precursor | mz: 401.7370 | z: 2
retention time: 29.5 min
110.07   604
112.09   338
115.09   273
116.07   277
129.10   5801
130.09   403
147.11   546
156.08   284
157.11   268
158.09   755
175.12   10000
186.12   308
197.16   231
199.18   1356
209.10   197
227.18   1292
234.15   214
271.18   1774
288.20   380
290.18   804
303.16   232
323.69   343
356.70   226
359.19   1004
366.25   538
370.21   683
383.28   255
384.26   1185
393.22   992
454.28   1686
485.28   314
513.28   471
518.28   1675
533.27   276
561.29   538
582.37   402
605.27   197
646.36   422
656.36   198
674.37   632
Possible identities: {"KLTTPDK": "75%", "KITPESK": "10%"}
The fragments do not clearly separate these candidates.
Explained peaks for the leading candidate:
110.07   604 = unassigned
112.09   338 = unassigned
115.09   273 = unassigned
116.07   277 = unassigned
129.10   5801 = y1-H2O
130.09   403 = y1-NH3
147.11   546 = y1
156.08   284 = unassigned
157.11   268 = unassigned
158.09   755 = unassigned
175.12   10000 = unassigned
186.12   308 = unassigned
197.16   231 = unassigned
199.18   1356 = unassigned
209.10   197 = unassigned
227.18   1292 = unassigned
234.15   214 = unassigned
271.18   1774 = unassigned
288.20   380 = unassigned
290.18   804 = unassigned
303.16   232 = unassigned
323.69   343 = unassigned
356.70   226 = unassigned
359.19   1004 = y3
366.25   538 = unassigned
370.21   683 = unassigned
383.28   255 = unassigned
384.26   1185 = unassigned
393.22   992 = unassigned
454.28   1686 = unassigned
485.28   314 = unassigned
513.28   471 = unassigned
518.28   1675 = unassigned
533.27   276 = unassigned
561.29   538 = y5
582.37   402 = unassigned
605.27   197 = unassigned
646.36   422 = unassigned
656.36   198 = b6
674.37   632 = y6

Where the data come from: The protein sample was treated with trypsin for digestion. The measurements used Orbitrap Exploris 480 as the mass spectrometer and HCD for fragmentation.